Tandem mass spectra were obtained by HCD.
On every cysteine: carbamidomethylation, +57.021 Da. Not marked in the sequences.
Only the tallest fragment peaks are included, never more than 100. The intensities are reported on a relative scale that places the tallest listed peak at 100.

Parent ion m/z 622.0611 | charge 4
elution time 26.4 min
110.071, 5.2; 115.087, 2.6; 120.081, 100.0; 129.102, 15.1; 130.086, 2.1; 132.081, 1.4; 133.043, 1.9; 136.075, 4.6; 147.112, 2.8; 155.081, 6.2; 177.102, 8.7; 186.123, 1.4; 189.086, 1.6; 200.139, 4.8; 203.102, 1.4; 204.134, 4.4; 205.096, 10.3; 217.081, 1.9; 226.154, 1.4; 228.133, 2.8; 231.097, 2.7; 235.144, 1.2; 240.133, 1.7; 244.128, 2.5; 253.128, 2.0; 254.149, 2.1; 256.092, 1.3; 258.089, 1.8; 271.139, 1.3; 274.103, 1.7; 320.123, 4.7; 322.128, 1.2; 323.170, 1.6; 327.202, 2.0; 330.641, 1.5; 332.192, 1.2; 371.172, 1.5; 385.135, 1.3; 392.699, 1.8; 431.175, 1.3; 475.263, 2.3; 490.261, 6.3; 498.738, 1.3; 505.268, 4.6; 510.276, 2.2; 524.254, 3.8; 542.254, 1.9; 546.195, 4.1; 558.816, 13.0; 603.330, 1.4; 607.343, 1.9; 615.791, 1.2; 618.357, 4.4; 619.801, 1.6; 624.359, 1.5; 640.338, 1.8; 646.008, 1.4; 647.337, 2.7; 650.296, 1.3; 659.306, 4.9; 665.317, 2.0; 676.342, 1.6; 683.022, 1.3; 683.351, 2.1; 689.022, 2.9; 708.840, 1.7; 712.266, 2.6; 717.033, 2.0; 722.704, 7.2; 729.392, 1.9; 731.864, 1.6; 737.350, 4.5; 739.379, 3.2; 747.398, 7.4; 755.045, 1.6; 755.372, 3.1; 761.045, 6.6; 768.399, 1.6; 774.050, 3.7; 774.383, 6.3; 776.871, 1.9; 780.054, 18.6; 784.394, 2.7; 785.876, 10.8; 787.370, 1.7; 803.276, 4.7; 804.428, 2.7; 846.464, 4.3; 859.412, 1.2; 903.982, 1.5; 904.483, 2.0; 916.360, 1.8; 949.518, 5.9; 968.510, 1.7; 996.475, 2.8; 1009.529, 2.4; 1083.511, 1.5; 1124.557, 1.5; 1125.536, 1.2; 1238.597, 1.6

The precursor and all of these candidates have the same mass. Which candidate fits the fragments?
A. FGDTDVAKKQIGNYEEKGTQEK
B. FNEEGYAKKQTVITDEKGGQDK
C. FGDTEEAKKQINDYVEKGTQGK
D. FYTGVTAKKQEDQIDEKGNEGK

Option C. Matching b and y ions: 9 for A, 2 for B, 23 for C and 3 for D.

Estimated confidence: confident, 99%
Fragment annotation: 147.112 [y1], 204.134 [y2], 332.192 [y3], 490.261 [y5], 618.357 [y6], 747.398 [y7], 846.464 [y8], 1009.529 [y9], 505.268 [y9++], 1124.557 [y10], 1238.597 [y11], 619.801 [y11++], 676.342 [y12++], 804.428 [y14++], 903.982 [y16++], 968.510 [y17++], 646.008 [y17+++], 689.022 [y18+++], 722.704 [y19+++], 761.045 [y20+++], 780.054 [y21+++], 205.096 [b2], 320.123 [b3], 129.102 [y1-H2O], 130.086 [y1-NH3], 186.123 [y2-H2O], 729.392 [y7-H2O], 731.864 [y13-NH3++], 177.102 [a2], 189.086 [internal DT-CO], 200.139 [internal AK], 203.102 [internal TE-CO], 217.081 [internal DT], 228.133 [internal IN], 231.097 [internal TE], 256.092 [internal GDT-H2O], 274.103 [internal GDT], 431.175 [internal TEEA], 120.081 [F immonium], 136.075 [Y immonium], 904.483 [y16++ 13C]
Further peaks fit a co-eluting peptide: AAQCDPCIPGVSFSPDHHTRPH (4+, m/z 622.28): 253.128 [y2], 271.139 [b3], 510.276 [y4], 546.195 [b5], 647.337 [y5], 784.394 [y6], 803.276 [b7], 916.360 [b8], 996.475 [y8], 1083.511 [y9]